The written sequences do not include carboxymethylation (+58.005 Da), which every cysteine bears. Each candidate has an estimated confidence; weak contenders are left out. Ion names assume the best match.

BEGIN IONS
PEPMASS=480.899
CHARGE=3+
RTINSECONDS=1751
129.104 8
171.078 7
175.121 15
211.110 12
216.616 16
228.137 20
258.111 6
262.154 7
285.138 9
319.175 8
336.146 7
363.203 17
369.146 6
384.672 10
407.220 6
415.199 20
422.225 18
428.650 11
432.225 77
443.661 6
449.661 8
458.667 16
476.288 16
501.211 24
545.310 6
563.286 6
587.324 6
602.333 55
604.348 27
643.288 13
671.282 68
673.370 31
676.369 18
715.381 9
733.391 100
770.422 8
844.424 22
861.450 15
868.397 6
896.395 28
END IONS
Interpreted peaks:
y(1): 175.121
y(2): 262.154
y(3): 319.175
y(4): 432.225
y(4)^2: 216.616
y(5): 545.310
y(6): 602.333
y(7): 673.370
y(8): 770.422
b(5): 501.211
b(7): 671.282
b(7)^2: 336.146
b(8)^2: 384.672
b(10): 896.395
y(4)-NH3: 415.199
a(7): 643.288
a(10): 868.397
internal P[Oxidation]G: 171.078
internal P[Oxidation]GS: 258.111
Suggested sequence: GDRGDP[Oxidation]GPAGLP[Oxidation]GSR, probability 0.70; anything else, probability 0.30

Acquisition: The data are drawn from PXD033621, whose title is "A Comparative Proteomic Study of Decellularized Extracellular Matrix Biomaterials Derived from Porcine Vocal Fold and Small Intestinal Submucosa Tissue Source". The specimen is from Sus scrofa. Conditions of this sample: material: small intestinal submucosa; treatment: decellularized (commercial). Proteins were digested with trypsin. The experiment used Orbitrap Fusion as its mass spectrometer.